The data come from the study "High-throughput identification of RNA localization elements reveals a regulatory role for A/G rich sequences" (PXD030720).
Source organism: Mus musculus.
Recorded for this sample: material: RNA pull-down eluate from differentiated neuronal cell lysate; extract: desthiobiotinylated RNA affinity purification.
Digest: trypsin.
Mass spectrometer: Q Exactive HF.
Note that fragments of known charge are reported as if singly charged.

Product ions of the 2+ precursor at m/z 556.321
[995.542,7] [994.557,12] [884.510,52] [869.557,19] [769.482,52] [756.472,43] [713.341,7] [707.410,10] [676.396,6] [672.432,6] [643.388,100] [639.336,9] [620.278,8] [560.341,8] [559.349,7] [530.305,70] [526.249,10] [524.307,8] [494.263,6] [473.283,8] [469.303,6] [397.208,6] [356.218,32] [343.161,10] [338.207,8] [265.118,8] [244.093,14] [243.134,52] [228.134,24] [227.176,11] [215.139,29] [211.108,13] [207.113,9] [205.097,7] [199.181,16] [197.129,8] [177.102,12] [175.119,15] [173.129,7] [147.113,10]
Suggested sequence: VQDPLAELVK
Confidence: 99%
Chemical formula: C50H86N12O16 | Source protein: S1 RNA-binding domain-containing protein 1 (Srbd1, Q497V5) | Protein positions: 657-666 | Organism: Mus musculus
Fragment matches: y1 (147.11) | b2-NH3 (211.11) | b2 (228.13) | b3 (343.16) | int(DPLA) (397.21) | int(PLAEL) (524.31) | y5 (559.35) | y6 (672.43) | y7 (769.48) | y8 (884.51) | y9-H2O (994.56) | y9-NH3 (995.54)